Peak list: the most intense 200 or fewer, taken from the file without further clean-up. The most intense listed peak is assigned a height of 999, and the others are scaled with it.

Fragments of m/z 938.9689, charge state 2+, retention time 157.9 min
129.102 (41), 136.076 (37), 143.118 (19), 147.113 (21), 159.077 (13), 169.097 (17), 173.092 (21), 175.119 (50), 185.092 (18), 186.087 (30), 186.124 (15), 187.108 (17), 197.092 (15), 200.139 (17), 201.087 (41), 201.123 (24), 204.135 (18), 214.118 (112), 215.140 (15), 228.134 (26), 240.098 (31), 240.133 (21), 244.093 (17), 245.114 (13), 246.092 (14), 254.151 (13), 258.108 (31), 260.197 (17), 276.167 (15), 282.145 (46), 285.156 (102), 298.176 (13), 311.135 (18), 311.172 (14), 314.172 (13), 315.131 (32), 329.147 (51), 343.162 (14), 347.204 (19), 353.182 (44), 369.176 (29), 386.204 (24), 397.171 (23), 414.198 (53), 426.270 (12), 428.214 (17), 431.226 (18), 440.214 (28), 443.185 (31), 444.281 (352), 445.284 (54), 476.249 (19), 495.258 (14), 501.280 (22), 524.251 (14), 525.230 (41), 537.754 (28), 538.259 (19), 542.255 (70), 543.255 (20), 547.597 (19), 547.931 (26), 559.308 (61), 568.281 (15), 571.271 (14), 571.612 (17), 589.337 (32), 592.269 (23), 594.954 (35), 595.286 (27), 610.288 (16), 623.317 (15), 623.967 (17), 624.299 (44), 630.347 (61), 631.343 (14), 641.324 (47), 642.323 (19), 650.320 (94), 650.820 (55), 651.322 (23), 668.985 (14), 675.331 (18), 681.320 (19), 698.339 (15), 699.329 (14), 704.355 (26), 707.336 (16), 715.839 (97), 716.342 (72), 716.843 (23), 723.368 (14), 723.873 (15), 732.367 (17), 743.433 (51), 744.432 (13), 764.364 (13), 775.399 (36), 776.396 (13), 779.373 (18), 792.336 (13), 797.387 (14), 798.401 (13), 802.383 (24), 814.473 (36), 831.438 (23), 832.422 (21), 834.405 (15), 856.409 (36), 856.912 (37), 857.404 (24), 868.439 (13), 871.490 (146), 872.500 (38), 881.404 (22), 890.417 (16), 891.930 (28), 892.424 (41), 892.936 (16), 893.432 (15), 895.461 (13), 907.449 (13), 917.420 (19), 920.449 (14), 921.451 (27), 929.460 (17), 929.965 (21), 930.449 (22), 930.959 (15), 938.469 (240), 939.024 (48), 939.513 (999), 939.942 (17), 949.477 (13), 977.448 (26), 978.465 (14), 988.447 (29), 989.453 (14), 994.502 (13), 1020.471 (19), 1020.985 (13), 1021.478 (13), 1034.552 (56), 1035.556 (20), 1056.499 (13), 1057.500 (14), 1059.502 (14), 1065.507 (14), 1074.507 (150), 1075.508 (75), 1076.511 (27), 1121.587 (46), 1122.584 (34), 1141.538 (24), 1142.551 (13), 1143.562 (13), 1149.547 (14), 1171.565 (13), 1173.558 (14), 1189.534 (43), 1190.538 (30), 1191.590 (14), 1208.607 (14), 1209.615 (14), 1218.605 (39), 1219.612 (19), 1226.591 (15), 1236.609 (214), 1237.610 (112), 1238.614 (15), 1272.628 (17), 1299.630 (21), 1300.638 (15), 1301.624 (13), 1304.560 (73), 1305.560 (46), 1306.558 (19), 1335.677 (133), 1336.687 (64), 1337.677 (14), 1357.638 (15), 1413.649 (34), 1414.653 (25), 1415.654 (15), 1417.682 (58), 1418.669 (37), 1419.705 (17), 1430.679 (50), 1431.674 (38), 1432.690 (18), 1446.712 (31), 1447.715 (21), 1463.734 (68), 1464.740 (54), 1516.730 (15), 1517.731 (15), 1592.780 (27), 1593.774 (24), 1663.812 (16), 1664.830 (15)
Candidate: VNAEQVS[Formyl]SYGALADPSLK
Assignment confidence: probable
Monoisotopic mass: 1875.9214 Da
Mass error: +1.0 ppm
Cleavages seen: 15 of 17
Measured neutral mass: 1875.923 Da
Interpreted peaks:
129.102 y(1)-H2O
136.076 Y immonium
147.113 y(1)
173.092 internal AE-CO
185.092 internal PS
186.087 internal NA
186.124 a(2)
197.092 b(2)-NH3
200.139 internal QV-CO
201.087 internal AE
201.123 internal SL
214.118 b(2)
228.134 internal QV
240.098 internal EQ-H2O
258.108 internal EQ
260.197 y(2)
285.156 b(3)
298.176 internal PSL
311.135 internal AEQ-H2O
315.131 internal NAE
329.147 internal AEQ
343.162 internal QVS[Formyl]
386.204 a(4)
397.171 b(4)-NH3
414.198 b(4)
426.270 y(4)-H2O
428.214 internal AEQV
443.185 internal NAEQ
444.281 y(4)
445.284 y(4) iso1
524.251 b(5)-H2O
525.230 b(5)-NH3
542.255 b(5)
543.255 b(5) iso1
559.308 y(5)
623.317 b(6)-H2O
624.299 b(6)-NH3
630.347 y(6)
641.324 b(6)
642.323 b(6) iso1
723.368 y(14)-H2O²⁺
723.873 y(14)-H2O²⁺ iso1
732.367 y(14)²⁺
743.433 y(7)
744.432 y(7) iso1
814.473 y(8)
871.490 y(9)
872.500 y(9) iso1
929.965 parent-H2O²⁺
930.449 parent-NH3²⁺
930.959 parent-NH3²⁺ iso1
1034.552 y(10)
1035.556 y(10) iso1
1121.587 y(11)
1122.584 y(11) iso1
1218.605 y(12)-H2O
1219.612 y(12)-H2O iso1
1236.609 y(12)
1237.610 y(12) iso1
1238.614 y(12) iso2
1335.677 y(13)
1336.687 y(13) iso1
1446.712 y(14)-NH3
1447.715 y(14)-NH3 iso1
1463.734 y(14)
1464.740 y(14) iso1
1592.780 y(15)
1593.774 y(15) iso1
1663.812 y(16)

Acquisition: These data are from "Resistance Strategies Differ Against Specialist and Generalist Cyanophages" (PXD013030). Recorded for this sample: organism: Synechococcus; treatment: cyanophage infection. The digest was prepared with trypsin. Fragment spectra were generated by HCD and measured on Q Exactive.